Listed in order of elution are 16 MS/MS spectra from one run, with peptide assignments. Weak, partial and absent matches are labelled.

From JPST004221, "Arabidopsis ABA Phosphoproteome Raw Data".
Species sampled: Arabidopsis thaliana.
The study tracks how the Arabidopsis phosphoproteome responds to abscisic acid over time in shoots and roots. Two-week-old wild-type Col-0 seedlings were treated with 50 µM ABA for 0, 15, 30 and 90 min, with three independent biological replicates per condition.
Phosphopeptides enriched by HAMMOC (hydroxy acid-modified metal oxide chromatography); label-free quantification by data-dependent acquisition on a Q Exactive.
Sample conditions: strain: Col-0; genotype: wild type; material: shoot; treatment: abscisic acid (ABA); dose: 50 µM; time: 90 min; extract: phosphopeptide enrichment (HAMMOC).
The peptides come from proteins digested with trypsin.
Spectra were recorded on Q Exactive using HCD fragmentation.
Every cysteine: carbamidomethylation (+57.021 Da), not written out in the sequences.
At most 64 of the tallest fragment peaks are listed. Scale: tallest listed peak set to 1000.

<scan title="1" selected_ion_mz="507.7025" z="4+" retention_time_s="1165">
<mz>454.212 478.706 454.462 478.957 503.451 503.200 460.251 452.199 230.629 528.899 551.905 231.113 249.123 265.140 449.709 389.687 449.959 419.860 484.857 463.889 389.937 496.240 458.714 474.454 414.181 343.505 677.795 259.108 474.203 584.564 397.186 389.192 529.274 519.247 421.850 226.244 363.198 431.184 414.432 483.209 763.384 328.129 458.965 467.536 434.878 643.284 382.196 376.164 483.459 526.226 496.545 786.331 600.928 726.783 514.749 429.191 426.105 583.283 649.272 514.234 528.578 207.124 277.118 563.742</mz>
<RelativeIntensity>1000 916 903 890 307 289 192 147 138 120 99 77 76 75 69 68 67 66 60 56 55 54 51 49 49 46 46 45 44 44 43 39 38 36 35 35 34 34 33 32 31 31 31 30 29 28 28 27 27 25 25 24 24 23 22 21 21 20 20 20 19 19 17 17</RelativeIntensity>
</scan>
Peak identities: 363.198 = y3+, 460.251 = y4+, 230.629 = y4++, 431.184 = y7++, 563.742 = y9++, 376.164 = y9+++, 421.850 = y10+++, 467.536 = y11+++, 496.545 = y12+++, 528.899 = y13+++, 584.564 = y14+++, 277.118 = b2+, 529.274 = y5-H3PO4+, 265.140 = y5-H3PO4++, 763.384 = y7-H3PO4+, 382.196 = y7-H3PO4++, 514.749 = y9-H3PO4++, 583.283 = y10-H3PO4++, 259.108 = b2-H2O+, 426.105 = b3-H2O+, 249.123 = a2+, 483.209 = prec-H3PO4++++, 503.200 = prec-H2O++++, 503.451 = prec-NH3++++, 483.459 = prec-H3PO4++++ isotope
Match: EFS[Phospho]PSHHHQPHS[Phospho]PSTR 90%; else EFSPS[Phospho]HHHQPHS[Phospho]PSTR 10%
The peaks do not settle the modification site.

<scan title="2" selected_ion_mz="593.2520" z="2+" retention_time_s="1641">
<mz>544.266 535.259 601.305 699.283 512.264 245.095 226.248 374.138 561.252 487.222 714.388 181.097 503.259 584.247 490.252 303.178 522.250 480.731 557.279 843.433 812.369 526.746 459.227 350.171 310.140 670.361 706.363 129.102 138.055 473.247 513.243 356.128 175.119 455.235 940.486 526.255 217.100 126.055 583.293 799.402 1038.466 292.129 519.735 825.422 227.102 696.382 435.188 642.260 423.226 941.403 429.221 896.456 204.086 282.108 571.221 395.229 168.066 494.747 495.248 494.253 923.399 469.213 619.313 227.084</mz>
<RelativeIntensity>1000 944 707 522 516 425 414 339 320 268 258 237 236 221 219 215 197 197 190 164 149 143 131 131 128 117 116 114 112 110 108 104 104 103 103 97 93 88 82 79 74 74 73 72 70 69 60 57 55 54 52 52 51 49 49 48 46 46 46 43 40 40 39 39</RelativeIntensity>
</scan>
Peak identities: 175.119 = y1+, 303.178 = y2+, 571.221 = y4+, 642.260 = y5+, 699.283 = y6+, 812.369 = y7+, 941.403 = y8+, 1038.466 = y9+, 519.735 = y9++, 245.095 = b2+, 374.138 = b3+, 487.222 = b4+, 473.247 = y4-H3PO4+, 601.305 = y6-H3PO4+, 714.388 = y7-H3PO4+, 843.433 = y8-H3PO4+, 923.399 = y8-H2O+, 940.486 = y9-H3PO4+, 181.097 = b2-CH4SO+, 227.084 = b2-H2O+, 310.140 = b3-CH4SO+, 356.128 = b3-H2O+, 423.226 = b4-CH4SO+, 469.213 = b4-H2O+, 217.100 = a2+, 459.227 = a4+, 544.266 = prec-H3PO4++, 561.252 = prec-CH4SO++, 584.247 = prec-H2O++, 227.102 = int(PE)
Match: M[Oxidation]PEIGATS[Phospho]QR 80%; else M[Oxidation]PEIGAT[Phospho]SQR 20%
The peaks do not settle the modification site.

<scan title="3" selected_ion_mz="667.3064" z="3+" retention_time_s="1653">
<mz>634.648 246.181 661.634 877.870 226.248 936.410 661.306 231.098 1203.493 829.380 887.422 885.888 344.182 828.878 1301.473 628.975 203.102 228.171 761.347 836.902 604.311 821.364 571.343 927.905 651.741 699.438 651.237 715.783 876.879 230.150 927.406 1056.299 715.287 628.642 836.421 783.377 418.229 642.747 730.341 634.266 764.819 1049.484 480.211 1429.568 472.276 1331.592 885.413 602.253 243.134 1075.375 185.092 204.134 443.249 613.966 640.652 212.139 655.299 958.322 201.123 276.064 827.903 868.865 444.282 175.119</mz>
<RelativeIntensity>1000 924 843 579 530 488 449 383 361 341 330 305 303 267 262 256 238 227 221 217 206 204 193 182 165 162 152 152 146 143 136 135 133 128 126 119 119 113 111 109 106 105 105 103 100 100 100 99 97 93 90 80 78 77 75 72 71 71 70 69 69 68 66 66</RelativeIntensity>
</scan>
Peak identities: 246.181 = y2+, 418.229 = y4+, 1075.375 = y9+, 1301.473 = y11+, 651.237 = y11++, 1429.568 = y12+, 715.287 = y12++, 764.819 = y13++, 821.364 = y14++, 885.888 = y15++, 936.410 = y16++, 230.150 = b2+, 472.276 = b4+, 571.343 = b5+, 699.438 = b6+, 877.870 = b15++, 927.406 = b16++, 228.171 = y2-H2O+, 344.182 = y3-NH3+, 730.341 = y7-H3PO4+, 1203.493 = y11-H3PO4+, 602.253 = y11-H3PO4++, 1331.592 = y12-H3PO4+, 836.902 = y15-H3PO4++, 876.879 = y15-H2O++, 887.422 = y16-H3PO4++, 212.139 = b2-H2O+, 828.878 = b15-H3PO4++, 868.865 = b15-H2O++, 444.282 = a4+, 634.648 = prec-H3PO4+++, 661.634 = prec-NH3+++, 203.102 = int(TE-CO), 231.098 = int(TE), 243.134 = int(EI), 443.249 = int(TEIV), 651.741 = y11++ isotope, 715.783 = y12++ isotope, 829.380 = b15-H3PO4++ isotope, 927.905 = b16++ isotope
Match: KTEIVKPESCS[Phospho]NEGDVK 80%; else KTEIVKPES[Phospho]CSNEGDVK 20%
The peaks do not settle the modification site.

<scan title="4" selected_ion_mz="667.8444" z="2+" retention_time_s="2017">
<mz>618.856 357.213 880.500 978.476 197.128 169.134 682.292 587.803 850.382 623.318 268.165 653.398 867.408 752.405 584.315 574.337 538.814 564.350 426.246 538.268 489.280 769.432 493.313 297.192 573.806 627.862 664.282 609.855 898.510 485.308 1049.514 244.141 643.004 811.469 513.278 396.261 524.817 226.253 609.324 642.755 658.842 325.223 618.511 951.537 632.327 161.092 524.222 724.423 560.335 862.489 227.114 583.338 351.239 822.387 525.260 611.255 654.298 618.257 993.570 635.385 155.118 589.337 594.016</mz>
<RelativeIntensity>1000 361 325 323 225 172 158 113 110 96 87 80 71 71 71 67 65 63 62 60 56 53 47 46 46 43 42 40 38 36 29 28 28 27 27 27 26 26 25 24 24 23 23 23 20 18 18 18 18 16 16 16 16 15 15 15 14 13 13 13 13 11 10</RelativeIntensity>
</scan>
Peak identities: 161.092 = y2+, 357.213 = y4+, 485.308 = y5+, 653.398 = y7+, 811.469 = y9+, 524.222 = b4+, 611.255 = b5+, 682.292 = b6+, 850.382 = b8+, 978.476 = b9+, 538.268 = b10++, 587.803 = b11++, 623.318 = b12++, 993.570 = y11-H2O+, 426.246 = b4-H3PO4+, 513.278 = b5-H3PO4+, 584.315 = b6-H3PO4+, 664.282 = b6-H2O+, 752.405 = b8-H3PO4+, 880.500 = b9-H3PO4+, 489.280 = b10-H3PO4++, 538.814 = b11-H3PO4++, 574.337 = b12-H3PO4++, 654.298 = a6+, 822.387 = a8+, 618.856 = prec-H3PO4++, 658.842 = prec-H2O++, 169.134 = int(PV-CO), 197.128 = int(PV), 268.165 = int(PVA), 297.192 = int(PAK), 325.223 = int(KPV), 396.261 = int(AKPV), 493.313 = int(PAKPV), 564.350 = int(PAKPVA)
Match: S[Phospho]RLSSAPAKPVAA 95%

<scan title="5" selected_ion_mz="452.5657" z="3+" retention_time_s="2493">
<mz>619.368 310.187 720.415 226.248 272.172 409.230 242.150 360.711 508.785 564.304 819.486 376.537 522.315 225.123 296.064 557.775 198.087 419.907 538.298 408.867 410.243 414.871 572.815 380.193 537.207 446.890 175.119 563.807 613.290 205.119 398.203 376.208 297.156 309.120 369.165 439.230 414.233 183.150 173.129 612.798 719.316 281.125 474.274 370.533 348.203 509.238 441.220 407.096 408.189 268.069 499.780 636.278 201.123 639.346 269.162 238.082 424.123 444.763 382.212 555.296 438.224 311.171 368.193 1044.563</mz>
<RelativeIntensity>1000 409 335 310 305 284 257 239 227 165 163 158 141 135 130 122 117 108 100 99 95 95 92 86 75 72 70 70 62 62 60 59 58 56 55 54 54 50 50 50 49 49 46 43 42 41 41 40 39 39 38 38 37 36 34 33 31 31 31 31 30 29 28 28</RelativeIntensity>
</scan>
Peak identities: 175.119 = y1+, 272.172 = y2+, 409.230 = y3+, 205.119 = y3++, 522.315 = y4+, 619.368 = y5+, 310.187 = y5++, 720.415 = y6+, 360.711 = y6++, 819.486 = y7+, 410.243 = y7++, 474.274 = y9++, 557.775 = y10++, 414.871 = y11+++, 242.150 = b2+, 537.207 = b5+, 636.278 = b6+, 508.785 = y10-H3PO4++, 572.815 = y11-H3PO4++, 612.798 = y11-H2O++, 613.290 = y11-NH3++, 225.123 = b2-NH3+, 311.171 = b3-H3PO4+, 368.193 = b4-H3PO4+, 439.230 = b5-H3PO4+, 538.298 = b6-H3PO4+, 639.346 = b7-H3PO4+, 719.316 = b7-H2O+, 419.907 = prec-H3PO4+++, 446.890 = prec-NH3+++, 173.129 = int(VT-CO), 201.123 = int(VT), 268.069 = int(QS[Phospho]-CO), 296.064 = int(QS[Phospho]), 348.203 = int(PLH), 424.123 = int(QS[Phospho]GA)
Match: IQS[Phospho]GAVTPLHPR 99%

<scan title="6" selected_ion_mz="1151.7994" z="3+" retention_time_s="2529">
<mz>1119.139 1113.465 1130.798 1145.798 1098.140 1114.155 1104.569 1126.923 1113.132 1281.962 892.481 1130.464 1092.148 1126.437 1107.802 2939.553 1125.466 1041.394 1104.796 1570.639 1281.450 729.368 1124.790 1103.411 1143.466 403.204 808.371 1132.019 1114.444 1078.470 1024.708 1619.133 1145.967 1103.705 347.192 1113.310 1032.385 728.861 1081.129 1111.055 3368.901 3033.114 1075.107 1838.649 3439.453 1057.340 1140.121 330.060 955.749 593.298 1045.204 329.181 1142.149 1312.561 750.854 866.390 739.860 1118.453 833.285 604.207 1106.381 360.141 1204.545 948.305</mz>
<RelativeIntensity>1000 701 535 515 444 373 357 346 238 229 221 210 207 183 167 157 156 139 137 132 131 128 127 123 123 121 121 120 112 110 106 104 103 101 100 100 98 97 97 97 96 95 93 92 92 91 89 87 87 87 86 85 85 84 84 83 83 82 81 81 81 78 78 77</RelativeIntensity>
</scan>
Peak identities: 347.192 = y3+, 593.298 = y5+, 892.481 = y8+, 1104.569 = y10+, 750.854 = y13++, 808.371 = y14++, 1075.107 = y27+++, 360.141 = b3+, 604.207 = b5+, 833.285 = b7+, 948.305 = b8+, 1838.649 = b15+, 1041.394 = b17++, 1281.450 = b21++, 329.181 = y3-H2O+, 1204.545 = y21-H3PO4++, 1032.385 = b17-H2O++, 1126.437 = b19-H3PO4++, 1119.139 = prec-H3PO4+++, 1130.464 = prec-CH4SO+++, 1145.798 = prec-H2O+++, 1130.798 = prec-CH4SO+++ isotope, 1281.962 = b21++ isotope
Match: TEEDENDDEDHEHKDDKTS[Phospho]PDSIVM[Oxidation]VEAK 85%; else TEEDENDDEDHEHKDDKT[Phospho]SPDSIVM[Oxidation]VEAK 5%
The peaks do not settle the modification site.

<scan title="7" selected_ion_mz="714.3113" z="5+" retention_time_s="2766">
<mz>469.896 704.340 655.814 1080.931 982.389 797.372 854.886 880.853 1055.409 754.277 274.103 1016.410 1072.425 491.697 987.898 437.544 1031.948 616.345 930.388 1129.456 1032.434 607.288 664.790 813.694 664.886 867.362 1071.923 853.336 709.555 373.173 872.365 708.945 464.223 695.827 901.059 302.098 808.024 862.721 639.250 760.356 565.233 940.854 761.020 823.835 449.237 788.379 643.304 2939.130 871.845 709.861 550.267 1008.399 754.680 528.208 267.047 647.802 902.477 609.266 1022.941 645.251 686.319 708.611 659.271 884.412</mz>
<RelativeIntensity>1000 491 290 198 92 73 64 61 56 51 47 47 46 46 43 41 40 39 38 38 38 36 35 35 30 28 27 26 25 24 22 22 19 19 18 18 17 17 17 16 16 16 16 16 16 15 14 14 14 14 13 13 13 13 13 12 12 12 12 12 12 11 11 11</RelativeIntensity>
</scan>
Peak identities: 449.237 = y8++, 550.267 = y10++, 607.288 = y11++, 655.814 = y12++, 437.544 = y12+++, 704.340 = y13++, 469.896 = y13+++, 797.372 = y15++, 854.886 = y16++, 760.356 = y21+++, 813.694 = y22+++, 862.721 = y23+++, 901.059 = y24+++, 639.250 = b5+, 754.277 = b6+, 867.362 = b7+, 982.389 = b8+, 491.697 = b8++, 1129.456 = b9+, 565.233 = b9++, 645.251 = b10++, 823.835 = b13++, 880.853 = b14++, 930.388 = b15++, 987.898 = b16++, 1016.410 = b17++, 1080.931 = b18++, 695.827 = y13-NH3++, 884.412 = b8-H3PO4+, 871.845 = b14-H2O++, 1031.948 = b18-H3PO4++, 1071.923 = b18-H2O++, 1072.425 = b18-NH3++, 302.098 = int(DGE)
Match: LRS[Phospho]SDDLDFCNDKNVDGEPPNSDRPASSSHR 55%; else LRSS[Phospho]DDLDFCNDKNVDGEPPNSDRPASSSHR 40%
The peaks do not settle the modification site.

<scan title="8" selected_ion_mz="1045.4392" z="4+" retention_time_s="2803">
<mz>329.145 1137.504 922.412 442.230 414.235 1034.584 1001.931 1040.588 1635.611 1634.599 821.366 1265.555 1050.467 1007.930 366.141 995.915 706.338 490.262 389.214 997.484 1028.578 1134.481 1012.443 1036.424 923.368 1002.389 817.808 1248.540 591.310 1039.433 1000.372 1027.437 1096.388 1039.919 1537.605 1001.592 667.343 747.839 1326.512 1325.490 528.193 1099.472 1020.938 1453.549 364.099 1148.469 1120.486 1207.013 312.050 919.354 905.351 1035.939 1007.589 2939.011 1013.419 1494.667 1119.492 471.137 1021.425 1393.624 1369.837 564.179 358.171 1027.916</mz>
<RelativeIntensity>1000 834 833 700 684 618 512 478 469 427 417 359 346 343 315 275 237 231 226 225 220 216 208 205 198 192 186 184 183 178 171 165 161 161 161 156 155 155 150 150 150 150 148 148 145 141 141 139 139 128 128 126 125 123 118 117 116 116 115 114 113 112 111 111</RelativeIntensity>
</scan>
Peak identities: 389.214 = y4+, 490.262 = y5+, 591.310 = y6+, 706.338 = y7+, 821.366 = y8+, 922.412 = y9+, 1050.467 = y10+, 1137.504 = y11+, 1265.555 = y12+, 1393.624 = y13+, 1494.667 = y14+, 747.839 = y14++, 1099.472 = y20++, 1207.013 = y22++, 329.145 = b3+, 442.230 = b4+, 667.343 = b6+, 1537.605 = b13+, 1119.492 = y11-H2O+, 1248.540 = y12-NH3+, 1134.481 = y21-NH3++, 414.235 = a4+, 1020.938 = prec-H3PO4++++, 358.171 = int(TQQ), 1120.486 = y11-H2O+ isotope
Match: VDNIPQS[Phospho]QTDTEETQQSQTDTEETQQSQTDDTTGNAK 25%; else VDNIPQSQTDT[Phospho]EETQQSQTDTEETQQSQTDDTTGNAK 25%; else VDNIPQSQT[Phospho]DTEETQQSQTDTEETQQSQTDDTTGNAK 25%; else VDNIPQSQTDTEET[Phospho]QQSQTDTEETQQSQTDDTTGNAK 5%
The peaks do not settle the modification site.

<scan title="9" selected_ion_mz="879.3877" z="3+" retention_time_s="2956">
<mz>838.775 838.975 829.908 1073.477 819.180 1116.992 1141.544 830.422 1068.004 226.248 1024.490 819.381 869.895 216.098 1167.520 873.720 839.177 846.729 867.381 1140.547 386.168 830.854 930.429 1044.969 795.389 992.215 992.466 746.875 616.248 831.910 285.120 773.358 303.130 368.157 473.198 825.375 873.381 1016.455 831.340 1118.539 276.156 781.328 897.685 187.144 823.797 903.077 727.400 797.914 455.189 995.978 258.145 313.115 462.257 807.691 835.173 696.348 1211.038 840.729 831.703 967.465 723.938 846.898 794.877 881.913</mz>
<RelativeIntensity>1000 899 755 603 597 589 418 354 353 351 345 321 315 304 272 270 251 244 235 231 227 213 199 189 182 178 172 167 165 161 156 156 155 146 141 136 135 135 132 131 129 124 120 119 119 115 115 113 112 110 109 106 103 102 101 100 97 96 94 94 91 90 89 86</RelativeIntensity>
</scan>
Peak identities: 276.156 = y2+, 462.257 = y4+, 825.375 = y7+, 794.877 = y14++, 930.429 = y17++, 1016.455 = y19++, 1044.969 = y20++, 1073.477 = y21++, 1116.992 = y22++, 1167.520 = y23++, 1211.038 = y24++, 807.691 = y24+++, 216.098 = b3+, 303.130 = b4+, 258.145 = y2-H2O+, 727.400 = y7-H3PO4+, 831.910 = y16-H3PO4++, 967.465 = y19-H3PO4++, 995.978 = y20-H3PO4++, 1024.490 = y21-H3PO4++, 1068.004 = y22-H3PO4++, 1118.539 = y23-H3PO4++, 285.120 = b4-H2O+, 386.168 = b5-H2O+, 473.198 = b6-H2O+, 846.729 = prec-H3PO4+++, 873.381 = prec-H2O+++, 873.720 = prec-NH3+++
Match: SGASTSGGGDVGDASAYQSRPS[Phospho]VSVEK 75%; else SGASTSGGGDVGDASAYQS[Phospho]RPSVSVEK 5%; else SGASTSGGGDVGDASAYQSRPSVS[Phospho]VEK 5%
The peaks do not settle the modification site.

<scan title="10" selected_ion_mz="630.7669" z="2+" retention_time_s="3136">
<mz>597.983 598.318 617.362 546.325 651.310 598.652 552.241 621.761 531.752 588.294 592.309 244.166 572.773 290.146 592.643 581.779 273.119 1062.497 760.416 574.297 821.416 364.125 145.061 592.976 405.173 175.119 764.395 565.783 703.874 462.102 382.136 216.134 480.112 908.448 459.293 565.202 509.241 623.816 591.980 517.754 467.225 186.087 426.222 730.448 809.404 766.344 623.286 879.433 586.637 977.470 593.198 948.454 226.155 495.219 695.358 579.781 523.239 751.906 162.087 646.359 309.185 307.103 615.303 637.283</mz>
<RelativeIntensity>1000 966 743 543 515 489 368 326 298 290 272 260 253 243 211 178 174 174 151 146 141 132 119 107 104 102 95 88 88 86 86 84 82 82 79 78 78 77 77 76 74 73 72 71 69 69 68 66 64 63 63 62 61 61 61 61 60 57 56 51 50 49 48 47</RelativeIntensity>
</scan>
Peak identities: 175.119 = y1+, 290.146 = y2+, 405.173 = y3+, 552.241 = y4+, 651.310 = y5+, 764.395 = y6+, 821.416 = y7+, 908.448 = y8+, 186.087 = b2+, 273.119 = y2-NH3+, 977.470 = y9-H3PO4+, 517.754 = y10-H3PO4++, 480.112 = b5-NH3+, 593.198 = b6-NH3+, 581.779 = prec-H3PO4++, 621.761 = prec-H2O++
Match: QGS[Phospho]SGIVFDDR 95%; else QGSS[Phospho]GIVFDDR 5%
The peaks do not settle the modification site.

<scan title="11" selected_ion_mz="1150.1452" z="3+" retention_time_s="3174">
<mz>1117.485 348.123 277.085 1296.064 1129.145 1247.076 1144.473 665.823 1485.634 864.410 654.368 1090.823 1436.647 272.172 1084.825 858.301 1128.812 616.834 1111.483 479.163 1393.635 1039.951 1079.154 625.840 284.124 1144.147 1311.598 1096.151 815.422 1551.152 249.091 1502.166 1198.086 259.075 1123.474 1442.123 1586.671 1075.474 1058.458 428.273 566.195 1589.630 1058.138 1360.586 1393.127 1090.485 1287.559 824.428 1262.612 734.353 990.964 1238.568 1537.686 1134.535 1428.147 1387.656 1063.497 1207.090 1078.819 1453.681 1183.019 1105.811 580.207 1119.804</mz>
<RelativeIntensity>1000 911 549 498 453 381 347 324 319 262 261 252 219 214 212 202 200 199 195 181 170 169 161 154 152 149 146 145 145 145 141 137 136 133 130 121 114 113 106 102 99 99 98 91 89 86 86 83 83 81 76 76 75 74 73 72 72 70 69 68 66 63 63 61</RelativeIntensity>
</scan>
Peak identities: 272.172 = y2+, 428.273 = y3+, 654.368 = y5+, 665.823 = y11++, 734.353 = y12++, 864.410 = y14++, 1039.951 = y17++, 1075.474 = y18++, 1183.019 = y20++, 1296.064 = y22++, 1360.586 = y23++, 1442.123 = y24++, 1485.634 = y25++, 1551.152 = y26++, 1586.671 = y27++, 277.085 = b2+, 348.123 = b3+, 479.163 = b4+, 566.195 = b5+, 858.301 = b7+, 616.834 = y11-H3PO4++, 815.422 = y14-H3PO4++, 990.964 = y17-H3PO4++, 1247.076 = y22-H3PO4++, 1287.559 = y22-NH3++, 1311.598 = y23-H3PO4++, 1393.127 = y24-H3PO4++, 1436.647 = y25-H3PO4++, 1502.166 = y26-H3PO4++, 1537.686 = y27-H3PO4++, 259.075 = b2-H2O+, 284.124 = b3-CH4SO+, 249.091 = a2+, 1117.485 = prec-H3PO4+++, 1128.812 = prec-CH4SO+++, 1144.147 = prec-H2O+++, 1144.473 = prec-NH3+++, 1129.145 = prec-CH4SO+++ isotope, 1393.635 = y24-H3PO4++ isotope
Match: M[Oxidation]EAMSYEPETNAPSS[Phospho]PYHPAGNRT[Phospho]PERPR 90%; else M[Oxidation]EAMSYEPETNAPS[Phospho]SPYHPAGNRT[Phospho]PERPR 5%
The peaks do not settle the modification site.

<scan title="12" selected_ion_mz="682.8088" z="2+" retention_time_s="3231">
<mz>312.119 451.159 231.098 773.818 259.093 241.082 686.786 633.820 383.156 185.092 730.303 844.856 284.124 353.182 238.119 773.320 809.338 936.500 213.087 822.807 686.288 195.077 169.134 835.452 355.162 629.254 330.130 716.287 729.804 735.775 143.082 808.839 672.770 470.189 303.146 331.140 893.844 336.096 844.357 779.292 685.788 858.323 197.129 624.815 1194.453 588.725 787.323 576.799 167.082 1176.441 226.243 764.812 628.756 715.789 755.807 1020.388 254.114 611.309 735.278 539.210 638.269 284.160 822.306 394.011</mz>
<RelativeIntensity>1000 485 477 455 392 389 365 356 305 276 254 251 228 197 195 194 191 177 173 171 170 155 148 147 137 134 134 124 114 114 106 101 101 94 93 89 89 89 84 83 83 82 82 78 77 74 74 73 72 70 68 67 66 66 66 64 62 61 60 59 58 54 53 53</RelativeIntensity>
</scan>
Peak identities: 835.452 = y8+, 936.500 = y9+, 576.799 = y11-H3PO4++, 331.140 = b3-H3PO4+, 633.820 = prec-H3PO4++
Match: NS[Phospho]FTSNSTSVLK 90%

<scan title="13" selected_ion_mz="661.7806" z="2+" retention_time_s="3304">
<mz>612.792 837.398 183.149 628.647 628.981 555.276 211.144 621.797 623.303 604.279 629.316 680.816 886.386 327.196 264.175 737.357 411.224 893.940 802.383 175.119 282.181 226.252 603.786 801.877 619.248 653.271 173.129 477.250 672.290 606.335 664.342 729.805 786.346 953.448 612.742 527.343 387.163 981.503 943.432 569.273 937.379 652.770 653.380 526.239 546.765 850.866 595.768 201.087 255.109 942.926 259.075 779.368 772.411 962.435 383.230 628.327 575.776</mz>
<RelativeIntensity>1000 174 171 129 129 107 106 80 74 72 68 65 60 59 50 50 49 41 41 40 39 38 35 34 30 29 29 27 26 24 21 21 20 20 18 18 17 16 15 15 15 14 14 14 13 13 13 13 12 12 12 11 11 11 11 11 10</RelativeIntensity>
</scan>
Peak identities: 175.119 = y1+, 606.335 = y5+, 387.163 = b3+, 953.448 = y8-H3PO4+, 555.276 = y9-H3PO4++, 255.109 = b2-NH3+, 619.248 = b5-H3PO4+, 937.379 = b8-H3PO4+, 612.792 = prec-H3PO4++, 652.770 = prec-H2O++, 653.271 = prec-NH3++
Match: DRDYS[Phospho]FGNLR 99%

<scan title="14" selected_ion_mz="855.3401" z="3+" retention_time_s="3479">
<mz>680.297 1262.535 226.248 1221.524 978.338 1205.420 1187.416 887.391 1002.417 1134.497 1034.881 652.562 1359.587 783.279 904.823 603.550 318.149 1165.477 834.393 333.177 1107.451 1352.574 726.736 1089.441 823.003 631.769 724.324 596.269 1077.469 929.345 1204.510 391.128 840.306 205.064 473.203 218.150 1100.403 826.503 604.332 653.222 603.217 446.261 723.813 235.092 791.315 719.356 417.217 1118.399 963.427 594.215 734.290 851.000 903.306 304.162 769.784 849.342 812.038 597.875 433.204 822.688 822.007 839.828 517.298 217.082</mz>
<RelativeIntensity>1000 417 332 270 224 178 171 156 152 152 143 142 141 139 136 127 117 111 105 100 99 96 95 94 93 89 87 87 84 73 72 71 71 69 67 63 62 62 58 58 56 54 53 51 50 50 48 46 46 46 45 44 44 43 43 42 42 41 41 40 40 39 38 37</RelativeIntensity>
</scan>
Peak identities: 304.162 = y2+, 433.204 = y3+, 596.269 = y4+, 724.324 = y5+, 887.391 = y6+, 1002.417 = y7+, 1165.477 = y8+, 1262.535 = y9+, 631.769 = y9++, 1359.587 = y10+, 680.297 = y10++, 723.813 = y11++, 903.306 = b7+, 1118.399 = b9+, 1205.420 = b10+, 603.217 = b10++, 1107.451 = b10-H3PO4+, 1187.416 = b10-H2O+, 594.215 = b10-H2O++, 1204.510 = b11-H3PO4+, 822.688 = prec-H3PO4+++, 849.342 = prec-H2O+++, 473.203 = int(PPYD)
Match: ANS[Phospho]YHSYSQSPPYDYQYEER 45%; else ANSYHS[Phospho]YSQSPPYDYQYEER 30%; else ANSYHSY[Phospho]SQSPPYDYQYEER 10%; else ANSY[Phospho]HSYSQSPPYDYQYEER 10%
The peaks do not settle the modification site.

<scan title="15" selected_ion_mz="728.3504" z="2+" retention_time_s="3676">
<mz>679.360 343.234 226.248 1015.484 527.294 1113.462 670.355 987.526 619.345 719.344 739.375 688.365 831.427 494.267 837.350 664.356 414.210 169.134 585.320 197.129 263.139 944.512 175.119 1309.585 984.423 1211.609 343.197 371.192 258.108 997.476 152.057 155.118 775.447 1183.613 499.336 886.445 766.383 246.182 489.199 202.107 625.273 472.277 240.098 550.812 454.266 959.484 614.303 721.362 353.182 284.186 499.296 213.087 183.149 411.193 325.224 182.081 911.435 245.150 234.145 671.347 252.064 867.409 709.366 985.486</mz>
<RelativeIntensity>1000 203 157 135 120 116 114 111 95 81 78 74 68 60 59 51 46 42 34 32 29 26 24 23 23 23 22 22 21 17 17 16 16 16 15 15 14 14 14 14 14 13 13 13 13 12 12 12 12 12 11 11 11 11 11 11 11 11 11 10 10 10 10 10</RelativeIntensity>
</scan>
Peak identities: 246.182 = y2+, 343.234 = y3+, 472.277 = y4+, 619.345 = y5+, 831.427 = y7+, 944.512 = y8+, 625.273 = b5+, 837.350 = b7+, 984.423 = b8+, 1113.462 = b9+, 1309.585 = b11+, 325.224 = y3-H2O+, 454.266 = y4-H2O+, 414.210 = b4-H3PO4+, 527.294 = b5-H3PO4+, 739.375 = b7-H3PO4+, 886.445 = b8-H3PO4+, 1015.484 = b9-H3PO4+, 1211.609 = b11-H3PO4+, 679.360 = prec-H3PO4++, 719.344 = prec-H2O++, 169.134 = int(PV-CO), 197.129 = int(PV), 213.087 = int(PD), 489.199 = int(PDFE)
Match: RTSS[Phospho]IPDFEPVK 60%; else RTS[Phospho]SIPDFEPVK 30%; else RT[Phospho]SSIPDFEPVK 10%
The peaks do not settle the modification site.

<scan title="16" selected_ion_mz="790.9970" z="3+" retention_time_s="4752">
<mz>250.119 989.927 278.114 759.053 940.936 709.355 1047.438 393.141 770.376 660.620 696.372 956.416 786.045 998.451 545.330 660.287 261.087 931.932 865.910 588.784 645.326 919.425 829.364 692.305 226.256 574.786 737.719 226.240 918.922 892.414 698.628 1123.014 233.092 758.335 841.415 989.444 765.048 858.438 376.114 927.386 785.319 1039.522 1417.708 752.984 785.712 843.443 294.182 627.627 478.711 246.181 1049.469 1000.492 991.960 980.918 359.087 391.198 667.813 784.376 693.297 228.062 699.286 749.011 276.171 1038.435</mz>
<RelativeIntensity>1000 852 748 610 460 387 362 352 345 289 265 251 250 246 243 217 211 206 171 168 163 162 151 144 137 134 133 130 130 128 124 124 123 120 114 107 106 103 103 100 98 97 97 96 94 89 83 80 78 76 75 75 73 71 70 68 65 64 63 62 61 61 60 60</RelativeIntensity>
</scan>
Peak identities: 294.182 = y2+, 696.372 = y6+, 843.443 = y7+, 989.927 = y16++, 660.287 = y16+++, 1047.438 = y17++, 698.628 = y17+++, 752.984 = y18+++, 278.114 = b2+, 393.141 = b3+, 276.171 = y2-H2O+, 784.376 = y13-H3PO4++, 892.414 = y15-H3PO4++, 940.936 = y16-H3PO4++, 980.918 = y16-H2O++, 998.451 = y17-H3PO4++, 1038.435 = y17-H2O++, 261.087 = b2-NH3+, 376.114 = b3-NH3+, 250.119 = a2+, 758.335 = prec-H3PO4+++, 785.319 = prec-NH3+++, 660.620 = y16+++ isotope
Match: NYDPSETS[Phospho]EKCHFPSFAFK 60%; else NYDPSET[Phospho]SEKCHFPSFAFK 25%
The peaks do not settle the modification site.